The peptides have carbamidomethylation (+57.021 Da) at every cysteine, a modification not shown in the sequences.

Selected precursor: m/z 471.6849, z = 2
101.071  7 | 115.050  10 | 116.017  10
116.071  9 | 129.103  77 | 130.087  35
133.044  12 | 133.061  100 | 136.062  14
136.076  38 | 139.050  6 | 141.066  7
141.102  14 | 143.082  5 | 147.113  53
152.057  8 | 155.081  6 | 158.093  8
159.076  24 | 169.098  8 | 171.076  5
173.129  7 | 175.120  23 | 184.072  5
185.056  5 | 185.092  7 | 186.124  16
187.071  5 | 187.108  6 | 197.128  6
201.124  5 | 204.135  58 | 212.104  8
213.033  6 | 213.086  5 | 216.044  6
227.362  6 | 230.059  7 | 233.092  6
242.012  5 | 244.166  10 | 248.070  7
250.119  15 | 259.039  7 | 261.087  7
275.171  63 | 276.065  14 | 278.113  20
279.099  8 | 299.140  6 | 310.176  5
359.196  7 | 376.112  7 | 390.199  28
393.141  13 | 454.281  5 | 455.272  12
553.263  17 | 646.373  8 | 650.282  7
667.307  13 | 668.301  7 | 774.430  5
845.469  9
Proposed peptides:
#1 DCNYDAGK | 0.99
Modifications: only the fixed ones | Calculated mass: 941.3549 Da | Error: +0.4 ppm | Explained intensity: 48% | Bond coverage: 6 of 7 | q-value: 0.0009
Interpreted peaks: 129.103 y1-H2O | 130.087 y1-NH3 | 133.044 imm C(cam) | 136.076 imm Y | 147.113 y1 | 186.124 y2-H2O | 187.108 y2-NH3 | 204.135 y2 | 248.070 a2 | 275.171 y3 | 276.065 b2 | 390.199 y4 | 393.141 internal-NYD | 553.263 y5 | 650.282 y6-NH3 | 667.307 y6

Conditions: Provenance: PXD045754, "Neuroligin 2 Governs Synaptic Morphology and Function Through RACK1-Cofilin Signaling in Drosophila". The sample under study is from Drosophila melanogaster. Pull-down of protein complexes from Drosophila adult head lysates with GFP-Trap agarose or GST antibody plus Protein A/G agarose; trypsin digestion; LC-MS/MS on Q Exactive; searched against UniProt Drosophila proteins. Recorded for this sample: extract: affinity pull-down. The proteins were cleaved with trypsin. Spectra were recorded on Q Exactive using HCD fragmentation.